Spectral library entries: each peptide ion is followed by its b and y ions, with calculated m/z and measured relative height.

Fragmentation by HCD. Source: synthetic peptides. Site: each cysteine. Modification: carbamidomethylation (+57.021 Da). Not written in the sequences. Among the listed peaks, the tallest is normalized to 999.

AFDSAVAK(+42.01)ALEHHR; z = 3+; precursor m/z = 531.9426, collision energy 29
175.1190 50 y1
219.1128 130 b2
312.1779 70 y2
334.1397 50 b3
449.2368 70 y3
466.7567 60 y7++
502.2752 180 y8++
551.8094 220 y9++
578.2794 80 y4
587.3280 160 y10++
630.8440 340 y11++
688.3575 999 y12++
691.3634 70 y5
761.8917 100 y13++
762.4006 160 y6
932.5061 80 y7
1003.5432 120 y8

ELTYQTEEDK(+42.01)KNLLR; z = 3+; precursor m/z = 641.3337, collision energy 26
175.1190 30 y1
243.1339 120 b2
288.2030 20 y2
322.2161 10 y5++
344.1816 50 b3
407.2689 90 y6++
464.7823 30 y7++
515.3300 50 y4
529.3036 80 y8++
593.8250 160 y9++
643.4250 40 y5
644.3488 989 y10++
708.3781 719 y11++
789.9097 699 y12++
813.5305 40 y6
840.4336 999 y13++
896.9756 40 y14++
928.5574 30 y7
1057.6000 40 y8
1186.6426 20 y9
1287.6903 40 y10

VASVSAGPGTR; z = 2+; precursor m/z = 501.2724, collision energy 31
171.1128 310 b2
258.1448 190 b3
323.1694 30 y7++
357.2133 20 b4
416.2196 30 y9++
430.2408 130 y4
487.2623 340 y5
558.2994 260 y6
572.3038 30 b7
645.3315 999 y7
726.3781 10 b9
744.3999 240 y8
831.4319 589 y9
902.4690 150 y10